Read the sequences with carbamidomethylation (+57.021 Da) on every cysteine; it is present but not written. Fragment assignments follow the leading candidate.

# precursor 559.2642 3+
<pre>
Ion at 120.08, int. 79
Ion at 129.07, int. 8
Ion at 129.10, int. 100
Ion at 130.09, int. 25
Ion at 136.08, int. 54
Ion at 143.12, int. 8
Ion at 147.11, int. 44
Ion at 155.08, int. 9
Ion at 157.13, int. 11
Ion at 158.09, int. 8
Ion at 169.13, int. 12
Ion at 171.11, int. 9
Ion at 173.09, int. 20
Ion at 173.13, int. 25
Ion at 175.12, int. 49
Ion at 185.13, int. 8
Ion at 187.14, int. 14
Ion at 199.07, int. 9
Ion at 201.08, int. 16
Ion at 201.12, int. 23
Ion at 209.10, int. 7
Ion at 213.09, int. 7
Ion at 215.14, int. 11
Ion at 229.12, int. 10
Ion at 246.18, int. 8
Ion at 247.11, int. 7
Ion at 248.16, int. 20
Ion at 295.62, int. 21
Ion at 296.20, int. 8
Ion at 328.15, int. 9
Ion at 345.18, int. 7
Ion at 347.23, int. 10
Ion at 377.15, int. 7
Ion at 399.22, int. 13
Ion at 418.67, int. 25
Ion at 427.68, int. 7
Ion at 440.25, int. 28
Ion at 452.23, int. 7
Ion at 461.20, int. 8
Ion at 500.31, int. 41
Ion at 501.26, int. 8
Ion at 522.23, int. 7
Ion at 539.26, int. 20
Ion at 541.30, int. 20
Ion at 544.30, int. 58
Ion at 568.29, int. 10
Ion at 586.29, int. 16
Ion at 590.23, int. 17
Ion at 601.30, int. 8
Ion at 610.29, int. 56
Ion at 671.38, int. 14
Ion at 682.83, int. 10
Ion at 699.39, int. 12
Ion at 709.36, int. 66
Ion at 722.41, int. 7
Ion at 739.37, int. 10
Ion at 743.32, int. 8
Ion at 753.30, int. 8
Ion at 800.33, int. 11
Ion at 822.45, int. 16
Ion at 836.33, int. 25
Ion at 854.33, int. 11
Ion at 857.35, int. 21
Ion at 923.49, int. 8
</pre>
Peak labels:
* 175.12 = y1
* 539.26 = y4
* 610.29 = y5
* 709.36 = y6
* 822.45 = y7
* 923.49 = y8
* 209.10 = b2
* 590.23 = b5
* 295.62 = b5 2+
* 753.30 = b6
* 377.15 = b6 2+
* 854.33 = b7
* 427.68 = b7 2+
* 158.09 = y1-NH3
* 522.23 = y4-NH3
* 328.15 = b3-H2O
* 836.33 = b7-H2O
* 418.67 = b7-H2O 2+
* 136.08 = imm. Y
Assignment: HAHDEYTIVANSYR
P(correct): 99%
Molecular formula: C73H106N22O24 | Calculated mass: 1674.7750 Da | Precursor error: -2.5 ppm | Share of listed intensity explained: 34% | Observed mass: 1674.771 Da

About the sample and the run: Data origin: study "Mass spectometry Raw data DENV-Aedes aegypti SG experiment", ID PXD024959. The study's record names Aedes aegypti and Dengue virus. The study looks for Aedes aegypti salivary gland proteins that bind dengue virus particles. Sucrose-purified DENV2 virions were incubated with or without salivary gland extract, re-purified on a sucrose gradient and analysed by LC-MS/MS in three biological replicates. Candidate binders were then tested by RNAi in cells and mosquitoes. The digest was prepared with trypsin.